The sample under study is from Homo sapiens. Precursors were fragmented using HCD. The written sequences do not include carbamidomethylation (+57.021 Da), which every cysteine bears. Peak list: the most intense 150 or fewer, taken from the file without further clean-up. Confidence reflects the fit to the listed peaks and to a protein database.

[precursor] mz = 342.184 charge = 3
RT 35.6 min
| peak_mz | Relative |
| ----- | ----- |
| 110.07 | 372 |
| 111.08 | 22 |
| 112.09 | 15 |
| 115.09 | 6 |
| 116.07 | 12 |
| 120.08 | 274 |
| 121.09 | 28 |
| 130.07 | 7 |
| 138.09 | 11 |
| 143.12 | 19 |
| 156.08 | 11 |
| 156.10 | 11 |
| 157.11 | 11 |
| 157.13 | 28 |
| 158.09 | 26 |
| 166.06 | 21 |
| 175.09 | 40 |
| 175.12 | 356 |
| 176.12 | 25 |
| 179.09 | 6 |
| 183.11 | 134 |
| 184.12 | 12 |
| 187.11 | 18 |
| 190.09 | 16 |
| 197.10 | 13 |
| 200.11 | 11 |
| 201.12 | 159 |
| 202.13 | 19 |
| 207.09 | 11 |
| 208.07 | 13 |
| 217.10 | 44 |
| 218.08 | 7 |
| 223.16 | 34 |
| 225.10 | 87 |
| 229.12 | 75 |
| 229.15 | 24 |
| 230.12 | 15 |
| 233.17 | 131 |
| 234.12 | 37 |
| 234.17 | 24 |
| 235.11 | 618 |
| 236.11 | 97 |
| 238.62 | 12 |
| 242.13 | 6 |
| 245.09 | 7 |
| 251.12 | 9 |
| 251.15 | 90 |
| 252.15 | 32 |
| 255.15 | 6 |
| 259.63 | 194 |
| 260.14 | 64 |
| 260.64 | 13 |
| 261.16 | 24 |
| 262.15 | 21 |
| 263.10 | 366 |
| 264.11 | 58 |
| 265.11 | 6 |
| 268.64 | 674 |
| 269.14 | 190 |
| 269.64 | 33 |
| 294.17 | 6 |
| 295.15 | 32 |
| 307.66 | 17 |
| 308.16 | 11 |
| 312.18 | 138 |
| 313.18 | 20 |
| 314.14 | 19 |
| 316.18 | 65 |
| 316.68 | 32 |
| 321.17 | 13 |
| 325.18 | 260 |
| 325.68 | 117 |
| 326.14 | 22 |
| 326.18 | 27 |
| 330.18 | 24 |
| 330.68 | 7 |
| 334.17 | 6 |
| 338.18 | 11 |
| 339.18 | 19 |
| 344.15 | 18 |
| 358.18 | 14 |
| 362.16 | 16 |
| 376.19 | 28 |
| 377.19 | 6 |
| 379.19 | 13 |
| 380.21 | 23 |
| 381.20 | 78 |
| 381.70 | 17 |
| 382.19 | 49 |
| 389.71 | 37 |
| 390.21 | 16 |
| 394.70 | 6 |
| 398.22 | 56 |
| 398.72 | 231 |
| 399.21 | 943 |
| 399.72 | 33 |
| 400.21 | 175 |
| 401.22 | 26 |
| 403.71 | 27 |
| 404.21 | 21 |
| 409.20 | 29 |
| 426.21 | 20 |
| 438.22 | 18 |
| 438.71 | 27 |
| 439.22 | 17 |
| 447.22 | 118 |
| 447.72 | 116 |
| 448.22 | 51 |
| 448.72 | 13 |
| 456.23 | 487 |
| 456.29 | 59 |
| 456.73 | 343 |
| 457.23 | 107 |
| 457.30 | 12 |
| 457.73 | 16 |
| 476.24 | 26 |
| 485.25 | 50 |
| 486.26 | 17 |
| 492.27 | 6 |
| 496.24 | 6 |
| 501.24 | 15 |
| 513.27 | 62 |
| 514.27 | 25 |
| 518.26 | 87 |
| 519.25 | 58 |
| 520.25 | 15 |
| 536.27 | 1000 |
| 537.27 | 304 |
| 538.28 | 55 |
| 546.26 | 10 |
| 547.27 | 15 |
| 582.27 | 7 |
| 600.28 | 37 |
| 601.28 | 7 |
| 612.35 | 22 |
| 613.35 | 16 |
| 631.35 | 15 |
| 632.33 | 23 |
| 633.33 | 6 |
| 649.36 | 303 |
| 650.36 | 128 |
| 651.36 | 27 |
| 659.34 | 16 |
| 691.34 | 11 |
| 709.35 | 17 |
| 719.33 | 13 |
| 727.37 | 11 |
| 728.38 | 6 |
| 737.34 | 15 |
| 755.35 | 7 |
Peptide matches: {"LDFLHSHR": 0.99}
Mods: none
Calculated mass: 1023.5250 Da
Explained intensity: 87%
Bond coverage: 7 of 7
From protein: Cyclin-dependent kinase 6 (CDK6, Q00534)
Species: Homo sapiens
Stretches of unproven order: none
Assignments:
  175.12 y1
  312.18 y2
  399.21 y3
  200.11 y3(2+)
  536.27 y4
  268.64 y4(2+)
  649.36 y5
  325.18 y5(2+)
  398.72 y6(2+)
  456.23 y7(2+)
  229.12 b2
  376.19 b3
  157.11 y1-H2O
  158.09 y1-NH3
  294.17 y2-H2O
  295.15 y2-NH3
  381.20 y3-H2O
  382.19 y3-NH3
  518.26 y4-H2O
  259.63 y4-H2O(2+)
  631.35 y5-H2O
  632.33 y5-NH3
  316.18 y5-H2O(2+)
  389.71 y6-H2O(2+)
  447.22 y7-H2O(2+)
  358.18 b3-H2O
  201.12 a2
  197.10 internal HS-CO
  207.09 internal HS-H2O
  223.16 internal LH-CO
  225.10 internal HS
  233.17 internal FL-CO
  235.11 internal DF-CO
  251.15 internal LH
  261.16 internal FL
  263.10 internal DF
  338.18 internal LHS
  344.15 internal HSH-H2O
  362.16 internal HSH
  398.22 internal FLH
  485.25 internal FLHS
  110.07 Imm-H
  112.09 Imm-R-NH3
  120.08 Imm-F
  111.08 Imm-H+i
  121.09 Imm-F+i
  176.12 y1+i
  202.13 a2+i
  230.12 b2+i
  234.17 internal FL-CO+i
  236.11 internal DF-CO+i
  260.14 y4-H2O(2+)+i
  260.64 y4-H2O(2+)+2i
  264.11 internal DF+i
  265.11 internal DF+2i
  269.14 y4(2+)+i
  269.64 y4(2+)+2i
  313.18 y2+i
  316.68 y5-H2O(2+)+i
  325.68 y5(2+)+i
  326.18 y5(2+)+2i
  390.21 y6-H2O(2+)+i
  400.21 y3+i
  401.22 y3+2i
  447.72 y7-H2O(2+)+i
  448.22 y7-H2O(2+)+2i
  448.72 y7-H2O(2+)+3i
  456.73 y7(2+)+i
  457.23 y7(2+)+2i
  457.73 y7(2+)+3i
  486.26 internal FLHS+i
  537.27 y4+i
  538.28 y4+2i
  633.33 y5-NH3+i
  650.36 y5+i
  651.36 y5+2i